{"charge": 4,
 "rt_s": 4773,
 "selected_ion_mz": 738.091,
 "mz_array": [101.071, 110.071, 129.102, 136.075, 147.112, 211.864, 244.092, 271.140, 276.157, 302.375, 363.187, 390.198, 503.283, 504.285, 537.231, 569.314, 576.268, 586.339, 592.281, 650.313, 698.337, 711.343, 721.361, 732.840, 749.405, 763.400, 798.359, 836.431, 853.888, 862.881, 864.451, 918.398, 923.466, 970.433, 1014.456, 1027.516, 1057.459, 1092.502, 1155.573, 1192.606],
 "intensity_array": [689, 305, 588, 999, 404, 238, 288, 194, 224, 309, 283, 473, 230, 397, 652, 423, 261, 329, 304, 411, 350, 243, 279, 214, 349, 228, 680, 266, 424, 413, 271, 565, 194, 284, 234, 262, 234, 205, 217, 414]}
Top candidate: KLVMNYSSSSQEMGDHQYTIIC[Propionamide]SEK (probable, 90%)
PTMs: propionamide on C22
Chemical formula: C124H197N33O44S3
Backbone bonds with an ion: 17 of 24
Measured neutral mass: 2948.335 Da
Order not shown by the fragments: K1-N5, S10-Q11, G14-H16
Fragment assignments: y1 (147.112); y2 (276.157); y3 (363.187); y4 (537.231); y5 (650.313); y6 (763.400); y7 (864.451); y8 (1027.516); y9 (1155.573); y12²⁺ (732.840); y13²⁺ (798.359); y14²⁺ (862.881); y16²⁺ (970.433); y18²⁺ (1057.459); b5 (586.339); b6 (749.405); b7 (836.431); b8 (923.466); y1-H2O (129.102); y14-H2O²⁺ (853.888); y15-NH3²⁺ (918.398); b5-NH3 (569.314); imm(Q) (101.071); imm(H) (110.071); imm(Y) (136.075)

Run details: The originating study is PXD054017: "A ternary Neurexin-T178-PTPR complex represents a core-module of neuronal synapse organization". The study's record names Mus musculus and Rattus norvegicus. Experimental condition: material: brain membrane fraction; treatment: none (input membranes); method: Q Exactive HF-X, HCD top25. The peptides result from digestion with trypsin. How were the ions fragmented? By HCD.